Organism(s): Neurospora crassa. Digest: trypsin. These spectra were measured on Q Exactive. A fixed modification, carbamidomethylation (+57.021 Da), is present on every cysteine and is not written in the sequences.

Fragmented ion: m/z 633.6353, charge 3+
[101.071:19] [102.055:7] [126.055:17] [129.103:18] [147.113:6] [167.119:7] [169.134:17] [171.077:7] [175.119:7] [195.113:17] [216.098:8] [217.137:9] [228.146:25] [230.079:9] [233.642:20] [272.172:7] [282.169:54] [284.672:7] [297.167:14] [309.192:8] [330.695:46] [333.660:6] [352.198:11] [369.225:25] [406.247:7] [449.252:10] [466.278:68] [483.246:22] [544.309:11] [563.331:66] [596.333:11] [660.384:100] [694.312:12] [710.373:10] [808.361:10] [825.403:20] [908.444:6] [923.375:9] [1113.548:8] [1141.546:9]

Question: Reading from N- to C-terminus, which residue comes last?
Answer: Arginine, written R.

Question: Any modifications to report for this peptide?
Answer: The answer is yes: phosphorylation on S3.

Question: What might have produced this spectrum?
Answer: RAS[Phospho]WLNDTSQPPPPPR [0.99]

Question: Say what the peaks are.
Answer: Q immonium = 101.071, PP-CO internal = 167.119, y1 = 175.119, PP internal = 195.113, SQ internal = 216.098, b2 = 228.146, ND internal = 230.079, y4++ = 233.642, y2 = 272.172, y5++ = 282.169, b3-H3PO4 = 297.167, y6++ = 330.695, y3-NH3 = 352.198, y3 = 369.225, y4-NH3 = 449.252, y4 = 466.278, b4-H3PO4 = 483.246, y5 = 563.331, b5-H3PO4 = 596.333, y6 = 660.384, b5 = 694.312, b6-H3PO4 = 710.373, b7-H3PO4 = 825.403, b7 = 923.375, b10-H3PO4 = 1141.546

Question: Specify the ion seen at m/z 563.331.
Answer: The peak at m/z 563.331 belongs to y5, i.e. the last 5 residues (PPPPR), charge 1+.

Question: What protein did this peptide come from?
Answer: PSP1 domain-containing protein (NCU01777, Q1K5Q2), residues 73 to 88.